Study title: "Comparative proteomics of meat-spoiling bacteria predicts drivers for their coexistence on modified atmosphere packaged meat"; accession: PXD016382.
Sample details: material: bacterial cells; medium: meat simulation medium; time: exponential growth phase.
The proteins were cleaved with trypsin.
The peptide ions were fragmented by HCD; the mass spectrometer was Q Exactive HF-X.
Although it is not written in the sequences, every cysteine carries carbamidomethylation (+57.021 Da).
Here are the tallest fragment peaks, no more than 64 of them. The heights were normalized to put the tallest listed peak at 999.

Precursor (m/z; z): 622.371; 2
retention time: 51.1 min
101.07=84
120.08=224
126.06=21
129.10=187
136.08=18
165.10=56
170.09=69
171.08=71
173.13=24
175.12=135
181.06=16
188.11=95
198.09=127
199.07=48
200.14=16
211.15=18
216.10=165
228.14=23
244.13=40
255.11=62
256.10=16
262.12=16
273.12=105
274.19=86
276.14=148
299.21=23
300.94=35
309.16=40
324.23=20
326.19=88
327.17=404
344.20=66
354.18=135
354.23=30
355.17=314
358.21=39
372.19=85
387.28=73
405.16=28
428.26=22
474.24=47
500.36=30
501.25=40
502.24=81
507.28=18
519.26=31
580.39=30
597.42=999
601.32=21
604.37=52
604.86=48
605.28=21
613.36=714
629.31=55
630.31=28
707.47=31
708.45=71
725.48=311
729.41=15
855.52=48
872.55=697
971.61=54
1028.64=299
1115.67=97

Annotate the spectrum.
{"y_1+": 175.12, "y_2+": 274.19, "y_3+": 387.28, "y_4+": 500.36, "y_5+": 597.42, "y_5++": 299.21, "y_6+": 725.48, "y_7+": 872.55, "y_8+": 971.61, "y_9+": 1028.64, "y_10+": 1115.67, "b_2+": 216.10, "b_3+": 273.12, "b_4+": 372.19, "b_5+": 519.26, "y_5-NH3+": 580.39, "y_6-NH3+": 708.45, "y_7-NH3+": 855.52, "y_7-NH3++": 428.26, "b_2-H2O+": 198.09, "b_2-NH3+": 199.07, "b_3-H2O+": 255.11, "b_3-NH3+": 256.10, "b_4-H2O+": 354.18, "b_4-NH3+": 355.17, "b_5-H2O+": 501.25, "b_5-NH3+": 502.24, "b_6-H2O+": 629.31, "a_1+": 101.07, "a_2+": 188.11, "a_4+": 344.20, "precursor-H2O++": 613.36, "int. PI": 211.15, "int. SGV": 244.13, "int. FQ": 276.14, "int. PII": 324.23, "F immonium": 120.08}

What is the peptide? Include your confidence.
QSGVFQPIIVR (firm, 99%)

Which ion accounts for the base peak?
The identity of the m/z 597.42 peak is y_5+: the last 5 residues (PIIVR), charge 1+.